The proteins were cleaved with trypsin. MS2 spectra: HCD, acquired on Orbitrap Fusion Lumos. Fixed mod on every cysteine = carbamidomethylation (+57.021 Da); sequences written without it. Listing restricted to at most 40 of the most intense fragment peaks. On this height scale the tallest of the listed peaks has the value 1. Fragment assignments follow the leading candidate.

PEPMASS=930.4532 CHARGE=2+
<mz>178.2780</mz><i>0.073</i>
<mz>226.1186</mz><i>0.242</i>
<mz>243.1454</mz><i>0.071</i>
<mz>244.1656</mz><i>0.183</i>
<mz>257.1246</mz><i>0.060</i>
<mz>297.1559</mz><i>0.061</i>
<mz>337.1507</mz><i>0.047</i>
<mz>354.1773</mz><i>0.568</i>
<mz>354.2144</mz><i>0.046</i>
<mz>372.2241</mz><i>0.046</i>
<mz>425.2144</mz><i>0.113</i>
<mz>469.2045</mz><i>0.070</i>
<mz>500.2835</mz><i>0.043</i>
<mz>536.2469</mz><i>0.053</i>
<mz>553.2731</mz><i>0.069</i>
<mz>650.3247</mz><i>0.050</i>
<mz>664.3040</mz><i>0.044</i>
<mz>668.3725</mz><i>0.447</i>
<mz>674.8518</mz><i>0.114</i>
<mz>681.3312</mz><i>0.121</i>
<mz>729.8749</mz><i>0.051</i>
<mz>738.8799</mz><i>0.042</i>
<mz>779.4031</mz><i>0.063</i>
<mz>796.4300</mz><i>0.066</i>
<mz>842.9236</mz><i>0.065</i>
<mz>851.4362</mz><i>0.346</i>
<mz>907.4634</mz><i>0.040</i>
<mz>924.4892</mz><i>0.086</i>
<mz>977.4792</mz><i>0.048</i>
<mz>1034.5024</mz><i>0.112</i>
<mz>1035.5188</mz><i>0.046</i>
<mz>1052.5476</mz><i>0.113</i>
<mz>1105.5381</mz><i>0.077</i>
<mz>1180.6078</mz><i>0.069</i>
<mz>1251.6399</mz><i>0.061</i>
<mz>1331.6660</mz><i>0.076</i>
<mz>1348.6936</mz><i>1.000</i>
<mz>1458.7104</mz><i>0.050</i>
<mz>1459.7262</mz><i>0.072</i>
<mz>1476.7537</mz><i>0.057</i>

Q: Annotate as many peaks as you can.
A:
int(PQ) 226.1186
y2 244.1656
int(QQ) 257.1246
int(QPA) 297.1559
int(PQQ) 354.1773
y3-H2O 354.2144
y3 372.2241
int(QQPA) 425.2144
y4 500.2835
int(PAQQQ) 553.2731
int(PQQPAQ) 650.3247
y6 668.3725
y12^2 674.8518
int(PAQQQQ) 681.3312
y13^2 738.8799
y7-NH3 779.4031
y7 796.4300
y15-NH3^2 842.9236
y15^2 851.4362
y8-NH3 907.4634
y8 924.4892
y9-NH3 1035.5188
y9 1052.5476
y10 1180.6078
y11 1251.6399
y12-NH3 1331.6660
y12 1348.6936
y13-NH3 1459.7262
y13 1476.7537

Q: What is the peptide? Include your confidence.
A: [Carbamyl]-DPQQPAQQQQPAQQPK, 85%

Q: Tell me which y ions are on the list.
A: y2, y3, y4, y6, y7, y8, y9, y10, y11, y12, y13 and y15.